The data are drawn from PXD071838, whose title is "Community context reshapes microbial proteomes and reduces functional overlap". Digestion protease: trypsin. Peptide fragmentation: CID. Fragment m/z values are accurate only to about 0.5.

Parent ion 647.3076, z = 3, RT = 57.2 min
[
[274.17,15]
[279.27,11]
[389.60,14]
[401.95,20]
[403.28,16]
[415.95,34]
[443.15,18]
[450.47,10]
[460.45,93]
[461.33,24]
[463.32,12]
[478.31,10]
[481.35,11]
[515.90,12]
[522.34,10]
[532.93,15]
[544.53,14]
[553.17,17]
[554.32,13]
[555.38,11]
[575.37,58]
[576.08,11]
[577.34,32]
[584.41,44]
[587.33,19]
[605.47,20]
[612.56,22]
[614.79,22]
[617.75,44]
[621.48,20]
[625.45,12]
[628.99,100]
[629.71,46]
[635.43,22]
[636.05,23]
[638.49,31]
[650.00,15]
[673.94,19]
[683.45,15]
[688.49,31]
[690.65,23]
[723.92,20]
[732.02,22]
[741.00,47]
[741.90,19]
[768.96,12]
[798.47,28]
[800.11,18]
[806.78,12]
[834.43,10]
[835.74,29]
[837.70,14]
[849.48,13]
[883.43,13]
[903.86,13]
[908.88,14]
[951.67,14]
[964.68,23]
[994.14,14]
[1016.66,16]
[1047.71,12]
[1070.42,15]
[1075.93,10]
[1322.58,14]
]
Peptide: N(+0.98)TKPENYQEFLDGEVR - 45%; NTKPENYQ(+0.98)EFLDGEVR - 30%; NTKPEN(+0.98)YQEFLDGEVR - 15%
Taxon: Butyrivibrio fibrisolvens; Neutral mass: 1938.901 Da
Marked peaks under the best match: y3 (403.28); y4 (460.45); y4 M+1 (461.33); b9-H2O^2 (544.53); y5 (575.37); b11^2 (683.45); y6 (688.49); b12-H2O^2 (732.02); b12^2 (741.00); y13^2 (798.47); y7 (835.74); b15^2 (883.43); y8 (964.68)